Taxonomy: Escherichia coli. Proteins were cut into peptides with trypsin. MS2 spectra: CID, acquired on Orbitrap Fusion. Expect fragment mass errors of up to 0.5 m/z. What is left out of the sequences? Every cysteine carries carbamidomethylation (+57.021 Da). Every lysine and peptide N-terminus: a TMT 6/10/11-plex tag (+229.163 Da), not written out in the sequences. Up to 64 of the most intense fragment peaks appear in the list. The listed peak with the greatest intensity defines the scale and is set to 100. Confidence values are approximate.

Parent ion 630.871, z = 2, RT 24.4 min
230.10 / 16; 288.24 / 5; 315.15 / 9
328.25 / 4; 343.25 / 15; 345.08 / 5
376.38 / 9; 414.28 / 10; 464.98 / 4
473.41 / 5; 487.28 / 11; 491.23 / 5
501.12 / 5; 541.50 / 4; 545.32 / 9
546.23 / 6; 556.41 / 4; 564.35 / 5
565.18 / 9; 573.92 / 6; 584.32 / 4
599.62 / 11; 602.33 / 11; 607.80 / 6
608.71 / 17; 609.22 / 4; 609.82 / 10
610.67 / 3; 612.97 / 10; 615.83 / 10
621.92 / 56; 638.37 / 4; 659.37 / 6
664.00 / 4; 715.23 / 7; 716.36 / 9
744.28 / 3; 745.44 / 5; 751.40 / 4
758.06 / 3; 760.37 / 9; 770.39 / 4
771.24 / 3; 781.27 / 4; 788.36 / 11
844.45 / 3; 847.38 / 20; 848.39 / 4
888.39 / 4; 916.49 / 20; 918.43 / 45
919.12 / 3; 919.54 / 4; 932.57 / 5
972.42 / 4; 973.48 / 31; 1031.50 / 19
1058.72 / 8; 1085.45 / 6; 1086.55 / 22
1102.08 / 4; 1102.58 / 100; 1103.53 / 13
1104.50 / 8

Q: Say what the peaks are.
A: 621.92 = p-H2O^2, 918.43 = y8, 973.48 = b7, 1086.55 = b8, 847.38 = y7, 916.49 = b6, 343.25 = b1, 788.36 = b5, 602.33 = b4, 414.28 = b2, 760.37 = y6, 315.15 = a1, 659.37 = y5, 288.24 = y2, 345.08 = y3, 770.39 = b5-H2O, 328.25 = y3-NH3, 848.39 = y7+i, 584.32 = b4-H2O

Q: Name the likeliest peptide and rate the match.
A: LASTWQGIR
Estimated confidence: very high, 99%

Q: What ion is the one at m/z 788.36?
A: Ion: b5. m/z: 788.36. Corresponds to the first 5 residues (LASTW), charge 1+.

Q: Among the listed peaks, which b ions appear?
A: b1, b2, b4, b5, b6, b7 and b8.